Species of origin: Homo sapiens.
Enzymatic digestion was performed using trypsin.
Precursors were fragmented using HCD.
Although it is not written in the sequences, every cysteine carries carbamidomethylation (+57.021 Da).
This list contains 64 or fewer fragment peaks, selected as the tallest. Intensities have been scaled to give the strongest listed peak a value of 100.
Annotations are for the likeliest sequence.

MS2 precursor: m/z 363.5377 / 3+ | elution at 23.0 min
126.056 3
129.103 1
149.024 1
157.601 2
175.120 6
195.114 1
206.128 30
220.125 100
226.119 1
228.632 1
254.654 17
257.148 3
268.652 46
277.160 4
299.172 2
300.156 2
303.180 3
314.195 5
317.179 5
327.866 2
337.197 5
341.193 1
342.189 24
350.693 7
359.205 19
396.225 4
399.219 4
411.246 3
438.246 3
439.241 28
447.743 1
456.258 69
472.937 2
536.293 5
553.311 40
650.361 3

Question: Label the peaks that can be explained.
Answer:
mz,ion
175.120,y1 +R
359.205,y3 +PS
456.258,y4 +P
228.632,y4^2
553.311,y5 +P
277.160,y5^2
650.361,y6 +P
438.246,y9^2 +GAP
342.189,b4
439.241,b5 +P
220.125,b5^2
536.293,b6 +P
268.652,b6^2
317.179,b7^2 +P
341.193,y3-H2O
314.195,a4
411.246,a5
195.114,int PP
226.119,int GAP

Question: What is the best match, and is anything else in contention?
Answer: GRGAPPPPPSR
Assignment confidence: very strong

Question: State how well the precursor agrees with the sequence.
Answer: Compared with the calculated m/z (363.5368), the error amounts to +2.4 ppm.

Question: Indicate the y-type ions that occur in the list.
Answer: y1, y3, y4, y5, y6 and y9.

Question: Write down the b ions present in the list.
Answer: b4, b5, b6 and b7.